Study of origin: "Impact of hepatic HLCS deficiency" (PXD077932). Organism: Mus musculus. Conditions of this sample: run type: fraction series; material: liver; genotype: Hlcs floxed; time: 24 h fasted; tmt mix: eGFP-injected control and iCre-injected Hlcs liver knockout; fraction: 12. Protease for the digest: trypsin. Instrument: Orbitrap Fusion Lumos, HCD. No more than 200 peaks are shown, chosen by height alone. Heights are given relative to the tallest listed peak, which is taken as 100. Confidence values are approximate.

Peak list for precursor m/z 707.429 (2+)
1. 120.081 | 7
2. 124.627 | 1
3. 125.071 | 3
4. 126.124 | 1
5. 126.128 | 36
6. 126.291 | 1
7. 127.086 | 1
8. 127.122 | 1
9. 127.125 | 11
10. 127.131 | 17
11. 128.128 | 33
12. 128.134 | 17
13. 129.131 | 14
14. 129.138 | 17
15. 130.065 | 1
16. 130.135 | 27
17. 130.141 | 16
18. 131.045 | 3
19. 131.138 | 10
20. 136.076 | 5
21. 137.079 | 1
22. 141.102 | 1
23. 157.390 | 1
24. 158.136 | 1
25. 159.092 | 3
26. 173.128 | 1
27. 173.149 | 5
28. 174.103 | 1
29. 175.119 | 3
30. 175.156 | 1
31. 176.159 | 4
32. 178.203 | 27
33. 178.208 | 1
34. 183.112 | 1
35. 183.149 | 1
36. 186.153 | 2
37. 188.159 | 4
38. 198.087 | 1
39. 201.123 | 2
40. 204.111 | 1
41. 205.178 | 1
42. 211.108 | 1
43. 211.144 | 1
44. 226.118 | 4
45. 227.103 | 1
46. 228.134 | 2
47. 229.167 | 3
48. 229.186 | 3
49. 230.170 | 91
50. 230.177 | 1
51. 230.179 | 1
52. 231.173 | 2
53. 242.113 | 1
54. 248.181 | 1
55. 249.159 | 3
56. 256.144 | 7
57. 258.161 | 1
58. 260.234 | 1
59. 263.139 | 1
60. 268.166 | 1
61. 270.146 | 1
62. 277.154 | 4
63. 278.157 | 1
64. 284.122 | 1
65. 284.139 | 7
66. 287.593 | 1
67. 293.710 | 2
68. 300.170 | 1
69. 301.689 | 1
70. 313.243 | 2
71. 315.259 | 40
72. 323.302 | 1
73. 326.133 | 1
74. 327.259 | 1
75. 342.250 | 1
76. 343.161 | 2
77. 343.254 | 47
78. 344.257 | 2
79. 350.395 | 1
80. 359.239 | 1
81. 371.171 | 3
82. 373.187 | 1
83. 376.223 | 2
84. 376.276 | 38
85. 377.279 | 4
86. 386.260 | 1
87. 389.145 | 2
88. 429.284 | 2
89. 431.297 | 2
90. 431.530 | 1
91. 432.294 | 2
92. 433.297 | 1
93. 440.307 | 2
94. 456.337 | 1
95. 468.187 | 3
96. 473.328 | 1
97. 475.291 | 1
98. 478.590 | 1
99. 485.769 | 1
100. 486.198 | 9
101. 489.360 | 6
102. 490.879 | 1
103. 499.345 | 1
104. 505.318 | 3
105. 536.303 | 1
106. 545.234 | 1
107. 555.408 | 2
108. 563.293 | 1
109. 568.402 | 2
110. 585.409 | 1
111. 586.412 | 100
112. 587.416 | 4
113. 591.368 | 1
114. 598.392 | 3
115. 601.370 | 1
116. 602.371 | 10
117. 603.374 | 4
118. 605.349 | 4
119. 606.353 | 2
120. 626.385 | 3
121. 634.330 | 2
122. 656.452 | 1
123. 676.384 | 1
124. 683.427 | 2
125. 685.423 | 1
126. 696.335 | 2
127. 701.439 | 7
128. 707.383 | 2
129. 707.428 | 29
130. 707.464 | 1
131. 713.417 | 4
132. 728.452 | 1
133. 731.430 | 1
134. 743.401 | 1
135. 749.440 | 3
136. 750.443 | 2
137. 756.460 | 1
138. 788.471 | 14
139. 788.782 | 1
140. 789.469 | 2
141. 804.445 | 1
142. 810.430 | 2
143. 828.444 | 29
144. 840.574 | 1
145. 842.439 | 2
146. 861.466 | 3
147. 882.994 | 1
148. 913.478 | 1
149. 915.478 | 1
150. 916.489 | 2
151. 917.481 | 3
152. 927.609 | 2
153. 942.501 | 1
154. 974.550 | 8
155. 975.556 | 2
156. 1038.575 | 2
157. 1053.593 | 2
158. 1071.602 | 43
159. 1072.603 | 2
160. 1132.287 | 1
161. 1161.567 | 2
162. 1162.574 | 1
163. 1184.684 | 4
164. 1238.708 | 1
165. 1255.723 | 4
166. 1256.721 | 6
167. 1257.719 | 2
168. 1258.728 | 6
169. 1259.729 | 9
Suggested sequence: (+229.16)-LPWSDPLK(+229.16) - secure, 99%
Elemental formula: C62[13C]8H110N12[15N]2O16; Theoretical neutral mass: 1412.8433 Da; Explained intensity: 74%; Bond coverage: 7 of 7; From protein: tRNA (guanine(6)-N(2))-methyltransferase THUMP3 (Thumpd3, P97770); Measured neutral mass: 1412.843 Da
Identified fragments:
126.124  tag reporter
126.128  tag reporter
127.122  tag reporter
127.125  tag reporter
127.131  tag reporter
128.128  tag reporter
128.134  tag reporter
129.131  tag reporter
129.138  tag reporter
130.135  tag reporter
130.141  tag reporter
131.138  tag reporter
159.092  immonium W
183.149  int. PL-CO
211.144  int. PL
230.170  intact tag
231.173  intact tag isotope
256.144  int. PW-CO
284.139  int. PW
315.259  a(1)
343.254  b(1)
344.257  b(1) isotope
371.171  int. PWS
376.276  y(1)
377.279  y(1) isotope
389.145  int. WSD
440.307  b(2)
486.198  int. PWSD
489.360  y(2)
536.303  y(7)^2+
568.402  y(3)-H2O
586.412  y(3)
587.416  y(3) isotope
598.392  a(3)
626.385  b(3)
683.427  y(4)-H2O
685.423  a(4)
696.335  int. PWSDPL
701.439  y(4)
707.428  parent^2+
713.417  b(4)
788.471  y(5)
789.469  y(5) isotope
810.430  b(5)-H2O
828.444  b(5)
974.550  y(6)
975.556  y(6) isotope
1038.575  b(7)
1053.593  y(7)-H2O
1071.602  y(7)
1072.603  y(7) isotope